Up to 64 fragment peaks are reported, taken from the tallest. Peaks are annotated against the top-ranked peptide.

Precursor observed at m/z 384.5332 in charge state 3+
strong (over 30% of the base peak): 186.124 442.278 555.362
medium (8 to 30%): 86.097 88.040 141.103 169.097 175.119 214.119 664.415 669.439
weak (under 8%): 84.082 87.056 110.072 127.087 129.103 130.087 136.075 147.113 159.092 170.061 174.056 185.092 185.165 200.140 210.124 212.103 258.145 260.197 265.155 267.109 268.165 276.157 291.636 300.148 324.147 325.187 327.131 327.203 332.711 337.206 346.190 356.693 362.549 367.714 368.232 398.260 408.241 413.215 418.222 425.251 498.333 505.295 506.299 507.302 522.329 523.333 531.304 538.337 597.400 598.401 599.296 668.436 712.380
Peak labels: 84.08 immonium K-NH3; 86.10 immonium L/I; 87.06 immonium N; 88.04 a_1; 110.07 immonium H; 129.10 y_1-H2O; 130.09 y_1-NH3; 147.11 y_1; 159.09 immonium W; 185.09 a_2; 258.15 y_2-H2O; 276.16 y_2; 291.64 y_4-NH3++; 300.15 y_4++; 327.13 b_3; 346.19 y_8+++; 356.69 y_5++; 413.22 y_3; 599.30 y_4; 712.38 y_5
Best match: DPNIIWHEK
Estimated probability: 0.90
Alternatives: none close
Molecular formula: C53H78N14O15
Precursor neutral mass: 1150.578 Da

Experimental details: Species of origin: Segatella baroniae B14. Sample conditions: strain: B14; material: cells; medium: M2-B. Cleavage enzyme: trypsin. The spectra come from Q Exactive HF, and fragmentation was by HCD.